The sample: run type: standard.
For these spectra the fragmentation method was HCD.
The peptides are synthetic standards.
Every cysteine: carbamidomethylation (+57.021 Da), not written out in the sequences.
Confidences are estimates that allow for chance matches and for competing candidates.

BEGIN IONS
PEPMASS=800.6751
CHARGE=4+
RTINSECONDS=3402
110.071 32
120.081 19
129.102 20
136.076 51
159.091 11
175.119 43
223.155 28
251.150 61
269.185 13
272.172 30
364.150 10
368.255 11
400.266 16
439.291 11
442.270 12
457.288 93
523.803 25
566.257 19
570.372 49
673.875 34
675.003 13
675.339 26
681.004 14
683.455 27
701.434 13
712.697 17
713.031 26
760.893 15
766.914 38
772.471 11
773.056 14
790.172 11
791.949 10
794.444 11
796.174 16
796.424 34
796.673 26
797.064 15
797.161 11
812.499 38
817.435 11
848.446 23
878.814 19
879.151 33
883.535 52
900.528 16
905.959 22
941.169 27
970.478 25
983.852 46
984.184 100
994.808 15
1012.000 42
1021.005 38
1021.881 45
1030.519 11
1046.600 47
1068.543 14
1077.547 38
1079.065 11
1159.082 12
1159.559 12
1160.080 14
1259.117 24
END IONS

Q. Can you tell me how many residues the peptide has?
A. Its length is 27 residues.

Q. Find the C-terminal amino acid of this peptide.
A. R, that is, arginine.

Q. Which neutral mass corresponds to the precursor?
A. Take the m/z, subtract 1.00728, multiply what remains by 4, and you get 3198.671 Da.

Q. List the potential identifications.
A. HLEGEPTLRSLLWYDETLYAELLGKPR
Assignment confidence: 99%
Competing matches: none

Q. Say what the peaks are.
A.
y1 +R: 175.119
y2 +P: 272.172
y3 +K: 400.266
y4 +G: 457.288
y5 +L: 570.372
y6 +L: 683.455
y7 +E: 812.499
y8 +A: 883.535
y8^2: 442.270
y9 +Y: 1046.600
y9^2: 523.803
y22^3: 878.814
y25^3 +EGE: 983.852
b2 +HL: 251.150
b5 +EGE: 566.257
b12^2: 673.875
b13^2 +W: 766.914
b14^2 +Y: 848.446
b15^2 +D: 905.959
b16^2 +E: 970.478
b17^2 +T: 1021.005
b17^3: 681.004
b18^2 +L: 1077.547
b19^2 +Y: 1159.082
b19^3: 773.056
b21^2 +AE: 1259.117
b17-H2O^2: 1012.000
b18-H2O^2: 1068.543
a2: 223.155
prec-H2O^4: 796.174
prec-NH3^4: 796.424
internal YAE: 364.150
Imm-H: 110.071
Imm-Y: 136.076
Imm-W: 159.091
prec-NH3^4 isotope: 796.673
y22^3 isotope: 879.151
y25^3 isotope: 984.184

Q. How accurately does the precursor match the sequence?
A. The mass error is 0.0 ppm, as the calculated m/z is 800.6751.

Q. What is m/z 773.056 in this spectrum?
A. That peak, m/z 773.056, is b19^3: the first 19 residues (HLEGEPTLRSLLWYDETLY), charge 3+.

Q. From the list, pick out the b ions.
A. b2, b5, b12, b13, b14, b15, b16, b17, b18, b19 and b21.